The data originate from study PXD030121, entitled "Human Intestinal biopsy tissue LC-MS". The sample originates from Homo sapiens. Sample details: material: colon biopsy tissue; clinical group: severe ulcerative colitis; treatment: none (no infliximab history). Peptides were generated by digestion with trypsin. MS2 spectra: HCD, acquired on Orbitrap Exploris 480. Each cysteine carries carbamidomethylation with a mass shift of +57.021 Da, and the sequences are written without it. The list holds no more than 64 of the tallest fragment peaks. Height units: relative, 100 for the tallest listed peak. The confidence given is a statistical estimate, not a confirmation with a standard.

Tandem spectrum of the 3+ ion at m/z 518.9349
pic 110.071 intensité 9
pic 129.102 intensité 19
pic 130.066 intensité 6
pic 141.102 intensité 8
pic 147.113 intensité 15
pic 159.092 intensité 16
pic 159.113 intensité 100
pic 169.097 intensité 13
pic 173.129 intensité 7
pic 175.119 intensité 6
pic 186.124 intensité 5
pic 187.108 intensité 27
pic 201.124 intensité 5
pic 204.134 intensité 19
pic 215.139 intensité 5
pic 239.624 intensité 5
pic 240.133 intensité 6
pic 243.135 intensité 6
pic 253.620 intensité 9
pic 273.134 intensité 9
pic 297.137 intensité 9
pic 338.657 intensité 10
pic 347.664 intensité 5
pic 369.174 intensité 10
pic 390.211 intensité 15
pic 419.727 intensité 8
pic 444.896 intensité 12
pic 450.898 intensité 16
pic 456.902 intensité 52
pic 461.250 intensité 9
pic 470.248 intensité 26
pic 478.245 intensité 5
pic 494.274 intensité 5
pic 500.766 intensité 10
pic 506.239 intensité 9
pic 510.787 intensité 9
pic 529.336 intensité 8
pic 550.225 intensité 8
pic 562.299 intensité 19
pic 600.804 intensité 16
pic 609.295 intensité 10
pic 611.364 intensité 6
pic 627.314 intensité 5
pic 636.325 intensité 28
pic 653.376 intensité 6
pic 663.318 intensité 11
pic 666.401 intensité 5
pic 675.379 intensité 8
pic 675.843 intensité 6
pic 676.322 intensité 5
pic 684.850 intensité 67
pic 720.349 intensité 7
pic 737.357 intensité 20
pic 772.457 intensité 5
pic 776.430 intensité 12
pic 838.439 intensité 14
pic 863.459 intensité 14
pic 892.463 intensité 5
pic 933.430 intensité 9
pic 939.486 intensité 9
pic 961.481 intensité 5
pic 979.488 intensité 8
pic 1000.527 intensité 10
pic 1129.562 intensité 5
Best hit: SVPAAEHSTITAWGK (firm, 99%)
Cleavages seen: 13 of 14 | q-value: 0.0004 | Organism: Homo sapiens | Termini: one end was not made by the enzyme
Matched peaks:
pic 110.071 intensité 9 imm H
pic 129.102 intensité 19 y1-H2O
pic 130.066 intensité 6 unassigned
pic 141.102 intensité 8 unassigned
pic 147.113 intensité 15 y1
pic 159.092 intensité 16 imm W
pic 159.113 intensité 100 a2
pic 169.097 intensité 13 b2-H2O
pic 173.129 intensité 7 unassigned
pic 175.119 intensité 6 unassigned
pic 186.124 intensité 5 y2-H2O
pic 187.108 intensité 27 b2
pic 201.124 intensité 5 unassigned
pic 204.134 intensité 19 y2
pic 215.139 intensité 5 int(TI)
pic 239.624 intensité 5 unassigned
pic 240.133 intensité 6 int(PAA)
pic 243.135 intensité 6 unassigned
pic 253.620 intensité 9 unassigned
pic 273.134 intensité 9 unassigned
pic 297.137 intensité 9 unassigned
pic 338.657 intensité 10 unassigned
pic 347.664 intensité 5 unassigned
pic 369.174 intensité 10 unassigned
pic 390.211 intensité 15 y3
pic 419.727 intensité 8 unassigned
pic 444.896 intensité 12 unassigned
pic 450.898 intensité 16 unassigned
pic 456.902 intensité 52 y13^3
pic 461.250 intensité 9 y4
pic 470.248 intensité 26 unassigned
pic 478.245 intensité 5 unassigned
pic 494.274 intensité 5 unassigned
pic 500.766 intensité 10 y9^2
pic 506.239 intensité 9 int(PAAEH)
pic 510.787 intensité 9 unassigned
pic 529.336 intensité 8 unassigned
pic 550.225 intensité 8 unassigned
pic 562.299 intensité 19 y5
pic 600.804 intensité 16 y11^2
pic 609.295 intensité 10 unassigned
pic 611.364 intensité 6 unassigned
pic 627.314 intensité 5 y12-H2O^2
pic 636.325 intensité 28 y12^2
pic 653.376 intensité 6 unassigned
pic 663.318 intensité 11 unassigned
pic 666.401 intensité 5 unassigned
pic 675.379 intensité 8 y6
pic 675.843 intensité 6 y13-H2O^2
pic 676.322 intensité 5 unassigned
pic 684.850 intensité 67 y13^2
pic 720.349 intensité 7 unassigned
pic 737.357 intensité 20 unassigned
pic 772.457 intensité 5 unassigned
pic 776.430 intensité 12 y7
pic 838.439 intensité 14 unassigned
pic 863.459 intensité 14 y8
pic 892.463 intensité 5 unassigned
pic 933.430 intensité 9 unassigned
pic 939.486 intensité 9 unassigned
pic 961.481 intensité 5 unassigned
pic 979.488 intensité 8 unassigned
pic 1000.527 intensité 10 y9
pic 1129.562 intensité 5 y10